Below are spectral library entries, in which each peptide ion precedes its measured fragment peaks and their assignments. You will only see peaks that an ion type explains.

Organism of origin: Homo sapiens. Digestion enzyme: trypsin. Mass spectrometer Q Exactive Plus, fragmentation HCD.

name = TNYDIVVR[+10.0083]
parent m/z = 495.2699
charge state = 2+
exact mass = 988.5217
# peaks
136.076  46 <imm(Y)>
185.127  45 <y1>
188.104  12 <a2>
198.087  8 <b2-H2O>
199.072  15 <b2-NH3>
216.098  74 <b2>
284.196  16 <y2>
383.265  48 <y3>
477.163  12 <b4-NH3>
611.376  74 <y5>
774.439  100 <y6>
871.463  13 <y7-NH3>
Reliability: firm

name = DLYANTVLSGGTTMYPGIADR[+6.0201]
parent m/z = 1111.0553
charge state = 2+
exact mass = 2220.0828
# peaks
181.139  35 <y1>
201.123  14 <a2>
216.099  9 <int NT>
229.119  18 <b2>
261.122  7 <int YP>
296.164  6 <y2>
349.148  6 <int YAN>
367.205  19 <y3>
392.183  24 <b3>
450.197  6 <int YANT>
463.219  13 <b4>
537.313  5 <y5>
577.256  5 <b5>
617.336  9 <y6-NH3>
634.364  100 <y6>
660.297  21 <b6-H2O>
678.310  19 <b6>
759.366  19 <b7-H2O>
760.360  15 <b7-NH3>
797.426  36 <y7>
872.444  5 <b8-H2O>
928.461  13 <y8>
1029.516  15 <y9>
1187.585  19 <y11>
1226.584  5 <y12-H2O>
1244.604  64 <y12>
1331.638  96 <y13>
1427.702  7 <y14-NH3>
1444.724  100 <y14>
1543.793  24 <y15>
1644.843  15 <y16>
1741.855  5 <y17-NH3>
Reliability: firm

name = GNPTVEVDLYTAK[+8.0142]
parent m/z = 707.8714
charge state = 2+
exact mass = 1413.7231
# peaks
155.045  15 <b2-NH3>
155.128  36 <y1>
172.072  25 <b2>
226.164  18 <y2>
252.099  15 <b3-NH3>
327.212  32 <y3>
344.146  9 <int EVD>
352.163  22 <b4-H2O>
353.145  16 <b4-NH3>
427.220  21 <int PTVE>
451.231  9 <b5-H2O>
457.230  12 <int EVDL>
490.276  22 <y4>
603.363  20 <y5>
622.339  46 <y11++>
718.389  32 <y6>
817.456  41 <y7>
908.438  10 <b9-NH3>
928.489  12 <y8-H2O>
929.472  9 <y8-NH3>
946.499  100 <y8>
1045.567  78 <y9>
1146.613  55 <y10>
1243.674  18 <y11>
Reliability: firm